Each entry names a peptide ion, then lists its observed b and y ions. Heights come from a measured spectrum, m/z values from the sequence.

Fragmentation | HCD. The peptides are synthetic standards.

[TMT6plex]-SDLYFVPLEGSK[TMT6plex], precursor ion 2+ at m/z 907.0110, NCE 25
317.2022, 5 = b1
376.2757, 6 = y1
432.2292, 30 = b2
463.3078, 2 = y2
520.3292, 21 = y3
545.3132, 15 = b3
649.3718, 7 = y4
708.3766, 21 = b4
762.4559, 2 = y5
855.4450, 31 = b5
859.5087, 100 = y6
954.5134, 76 = b6
958.5771, 18 = y7
1051.5662, 1 = b7
1105.6455, 15 = y8
1164.6503, 3 = b8
1268.7089, 9 = y9
1293.6929, 9 = b9
1381.7928, 12 = y10
1437.7463, 2 = b11
1496.8198, 2 = y11

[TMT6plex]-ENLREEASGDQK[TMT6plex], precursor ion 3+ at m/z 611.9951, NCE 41
252.6708, 2 = y2^2
359.2128, 29 = b1
371.7241, 20 = b4^2
376.2757, 49 = y1
382.2110, 2 = y5^2
436.2454, 11 = b5^2
473.2557, 53 = b2
500.7667, 26 = b6^2
504.3343, 100 = y2
536.2852, 6 = b7^2
579.8013, 5 = b8^2
586.3398, 36 = b3
608.3120, 8 = b9^2
619.3613, 15 = y3
624.8227, 3 = y9^2
665.8254, 95 = b10^2
676.3827, 34 = y4
681.3647, 3 = y10^2
729.8547, 12 = b11^2
738.3862, 10 = y11^2
742.4409, 4 = b4
763.4147, 34 = y5
834.4518, 26 = y6
963.4944, 10 = y7
1000.5261, 6 = b6
1071.5632, 3 = b7
1092.5371, 9 = y8
1330.6437, 20 = b10

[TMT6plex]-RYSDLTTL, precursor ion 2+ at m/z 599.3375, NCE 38
132.1019, 8 = y1
233.1496, 21 = y2
376.2004, 100 = b4^2
386.2713, 3 = b1
432.7425, 10 = b5^2
483.2663, 21 = b6^2
533.7902, 12 = b7^2
751.3936, 22 = b4
864.4777, 8 = b5
965.5254, 4 = b6
1066.5730, 2 = b7

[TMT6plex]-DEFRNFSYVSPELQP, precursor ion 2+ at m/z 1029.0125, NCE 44
116.0706, 60 = y1
345.1971, 100 = b1
357.2133, 8 = y3
474.2397, 54 = b2
563.2800, 42 = b7^2
621.3082, 27 = b3
644.8116, 42 = b8^2
694.3458, 12 = b9^2
737.8618, 17 = b10^2
777.4092, 13 = b4
850.9095, 13 = b12^2
891.4522, 8 = b5
1125.5526, 12 = b7
1288.6160, 12 = b8

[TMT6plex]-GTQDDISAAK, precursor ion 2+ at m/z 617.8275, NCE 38
147.1128, 47 = y1
218.1499, 29 = y2
289.1870, 15 = y3
376.2191, 13 = y4
388.2393, 8 = b2
489.3031, 12 = y5
516.2979, 12 = b3
631.3249, 22 = b4
746.3518, 100 = b5
859.4359, 21 = b6
946.4679, 25 = b7
1017.5050, 25 = b8

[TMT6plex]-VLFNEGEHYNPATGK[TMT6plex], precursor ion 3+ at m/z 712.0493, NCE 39
329.2386, 31 = b1
351.7210, 5 = y5^2
376.2757, 17 = y1
433.2972, 34 = y2
442.3227, 35 = b2
534.3448, 49 = y3
558.8036, 4 = y8^2
578.3034, 55 = b8^2
589.3911, 22 = b3
605.3820, 22 = y4
659.8351, 6 = b9^2
702.4348, 100 = y5
703.4340, 59 = b4
716.8566, 15 = b10^2
816.4777, 26 = y6
832.4766, 19 = b5
889.4981, 24 = b6
979.5410, 14 = y7
1018.5406, 87 = b7
1155.5996, 3 = b8

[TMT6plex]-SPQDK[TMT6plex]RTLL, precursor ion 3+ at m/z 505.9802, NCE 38
132.1019, 3 = y1
245.1860, 3 = y2
317.2022, 23 = b1
430.3000, 100 = y5^2
487.8134, 2 = y6^2
502.3347, 1 = y4
507.8029, 9 = b5^2
542.3136, 2 = b3
600.3691, 11 = y8^2
657.3405, 28 = b4

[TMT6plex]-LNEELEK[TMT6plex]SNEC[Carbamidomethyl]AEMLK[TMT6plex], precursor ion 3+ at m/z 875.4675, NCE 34
343.2543, 56 = b1
376.2757, 100 = y1
457.2972, 23 = b2
489.3598, 38 = y2
586.3398, 25 = b3
620.4003, 39 = y3
657.8871, 29 = b7^2
701.4031, 18 = b8^2
715.3824, 38 = b4
749.4429, 27 = y4
758.4246, 26 = b9^2
820.4800, 29 = y5
822.9459, 39 = b10^2
828.4664, 17 = b5
834.4467, 44 = y10^2
898.9680, 12 = y11^2
902.9612, 22 = b11^2
938.4797, 20 = b12^2
955.5100, 16 = y12^2
957.5090, 28 = b6
980.5106, 25 = y6
1003.0010, 51 = b13^2
1020.0313, 18 = y13^2
1068.5214, 31 = b14^2
1109.5532, 8 = y7
1125.0634, 19 = b15^2
1141.5741, 24 = y15^2
1310.6282, 13 = y9

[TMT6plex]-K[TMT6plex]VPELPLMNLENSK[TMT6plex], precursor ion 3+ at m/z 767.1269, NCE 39
294.2177, 8 = b1^2
343.7519, 21 = b2^2
376.2757, 19 = y1
392.2783, 2 = b3^2
456.7996, 100 = b4^2
463.3078, 23 = y2
513.3416, 82 = b5^2
561.8680, 56 = b6^2
577.3507, 41 = y3
587.4281, 23 = b1
618.4100, 72 = b7^2
637.8524, 3 = y9^2
683.9302, 19 = b8^2
686.4965, 23 = b2
706.3933, 39 = y4
740.9517, 25 = b9^2
797.4938, 4 = b10^2
819.4774, 15 = y5
862.0151, 1 = b11^2
912.5919, 17 = b4
933.5203, 18 = y6
1025.6759, 16 = b5
1064.5608, 11 = y7
1177.6448, 3 = y8
1235.8127, 3 = b7
1274.6976, 7 = y9

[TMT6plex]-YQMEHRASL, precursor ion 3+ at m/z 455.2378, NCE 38
110.0706, 26 = immonium H
132.1019, 10 = y1
219.1339, 5 = y2
292.1692, 11 = y5^2
393.2336, 62 = b1
446.2722, 21 = y4
459.7207, 3 = b5^2
521.2921, 100 = b2
537.7712, 7 = b6^2
573.2898, 2 = b7^2
583.3311, 59 = y5
616.8058, 2 = b8^2
652.3326, 20 = b3
712.3737, 23 = y6
781.3752, 11 = b4
843.4141, 7 = y7
918.4341, 2 = b5
971.4727, 1 = y8

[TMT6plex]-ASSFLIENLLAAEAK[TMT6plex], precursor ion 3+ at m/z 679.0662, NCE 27
376.2757, 59 = y1
416.2605, 4 = y6^2
447.3128, 70 = y2
576.3555, 74 = y3
622.3398, 7 = b4
647.3926, 100 = y4
718.4297, 85 = y5
735.4238, 33 = b5
831.5137, 33 = y6
848.5079, 41 = b6
977.5505, 15 = b7
1091.5934, 22 = b8
1204.6775, 11 = b9

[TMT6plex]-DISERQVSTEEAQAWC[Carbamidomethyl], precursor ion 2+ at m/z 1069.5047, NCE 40
179.0485, 59 = y1
345.1971, 59 = b1
365.1278, 27 = y2
436.1649, 3 = y3
458.2812, 19 = b2
545.3132, 13 = b3
572.8116, 5 = b8^2
623.3354, 6 = b9^2
674.3558, 28 = b4
687.8568, 44 = b10^2
752.3781, 100 = b11^2
787.8966, 47 = b12^2
830.4570, 10 = b5
851.9259, 55 = b13^2
887.4445, 7 = b14^2
1057.5840, 3 = b7
1374.7063, 5 = b10
1503.7488, 7 = b11

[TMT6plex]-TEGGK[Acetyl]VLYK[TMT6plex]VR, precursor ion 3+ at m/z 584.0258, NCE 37
175.1190, 93 = y1
274.1874, 13 = y2
316.2263, 4 = y3^2
331.2179, 24 = b1
372.7081, 27 = b5^2
397.7579, 10 = y4^2
422.2423, 9 = b6^2
454.3000, 12 = y5^2
460.2605, 31 = b2
503.8342, 10 = y6^2
517.2819, 9 = b3
574.3034, 21 = b4
588.8870, 7 = y7^2
617.3976, 10 = y8^2
631.4453, 12 = y3
645.9084, 66 = y9^2
710.4297, 54 = y10^2
738.9449, 47 = b9^2
744.4089, 100 = b5
788.4792, 54 = b10^2
794.5086, 30 = y4
843.4774, 56 = b6
907.5927, 35 = y5
956.5614, 19 = b7
1006.6611, 22 = y6
1119.6248, 6 = b8
1176.7666, 6 = y7
1233.7881, 4 = y8
1290.8096, 8 = y9
1419.8522, 4 = y10

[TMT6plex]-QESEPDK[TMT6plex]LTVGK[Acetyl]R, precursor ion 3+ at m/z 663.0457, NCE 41
175.1190, 100 = y1
358.2288, 43 = b1
402.2459, 22 = y3
487.2714, 53 = b2
501.3144, 17 = y4
536.8557, 55 = y7^2
574.3034, 34 = b3
602.3621, 26 = y5
636.8455, 39 = b7^2
642.8955, 45 = y9^2
693.3875, 12 = b8^2
703.3460, 49 = b4
715.4461, 18 = y6
743.9113, 13 = b9^2
815.4541, 15 = y12^2
821.9562, 11 = b11^2
915.4257, 30 = b6
1284.7837, 12 = y9